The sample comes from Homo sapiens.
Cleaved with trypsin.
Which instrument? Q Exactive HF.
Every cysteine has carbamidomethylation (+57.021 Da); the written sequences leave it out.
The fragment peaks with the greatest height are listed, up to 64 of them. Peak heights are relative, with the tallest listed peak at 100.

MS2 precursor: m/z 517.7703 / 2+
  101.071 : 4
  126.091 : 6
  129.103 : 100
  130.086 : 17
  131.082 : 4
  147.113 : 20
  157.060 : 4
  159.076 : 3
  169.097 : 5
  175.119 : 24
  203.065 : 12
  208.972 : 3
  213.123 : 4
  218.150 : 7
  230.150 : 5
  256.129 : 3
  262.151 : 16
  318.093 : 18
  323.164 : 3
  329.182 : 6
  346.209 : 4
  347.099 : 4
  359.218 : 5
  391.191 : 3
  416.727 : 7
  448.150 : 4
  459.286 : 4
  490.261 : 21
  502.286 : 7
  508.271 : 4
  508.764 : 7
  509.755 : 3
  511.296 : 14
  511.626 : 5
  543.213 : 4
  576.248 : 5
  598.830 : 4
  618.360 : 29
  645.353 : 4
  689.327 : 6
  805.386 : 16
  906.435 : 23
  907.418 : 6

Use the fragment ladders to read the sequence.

The precursor at m/z 517.7703 with charge 2+ has a neutral mass of 1033.526 Da.

Reading the y ions from the C-terminus, with water plus a proton (19.018) as the start:
y1 147.113: +128.095 = K
y2 218.150: +71.037 = A
y3 346.209: +128.059 = Q
y ion 645.353: +299.144 = a mass that would fit L/I + W
y ion 805.386: +160.033 = C(+57.02)
y ion 906.435: +101.049 = T
Last y -> MH+ (whole peptide): 128.10 = K

Stepping through the b ions from the N-terminus, beginning from a proton (1.007):
b2 230.150: +229.143 = a mass that would fit K + T
b ion 576.248: +346.098 = a mass that would fit C(+57.02) + W
b ion 689.327: +113.079 = L/I
Spacing between the final b ion and MH+ minus water: 327.20 = a gap that this step does not resolve

Across the two ladders, b 576.248 to the complement of y 645.353: 186.06 = a mass that would fit W, or A + D, or E + G

The steps fix KTC<gap 186.06>LQAK, where a mass stands for residues that they leave open. I and L are not distinguished.

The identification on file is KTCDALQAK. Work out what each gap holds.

DA weighs 186.064, for the gap of 186.06.
Peptide mass: 1033.523 Da (calculated).

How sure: confident
Matched peaks:
- y1, 147.113
- y2, 218.150
- y3, 346.209
- y6, 645.353
- y7, 805.386
- y8, 906.435
- b2, 230.150
- b5, 576.248
- b6, 689.327
- y1-H2O, 129.103
- y1-NH3, 130.086
- y3-NH3, 329.182
- b2-NH3, 213.123
- parent-H2O++, 508.764
- internal CDA, 347.099
- internal TCDA, 448.150
- imm(Q), 101.071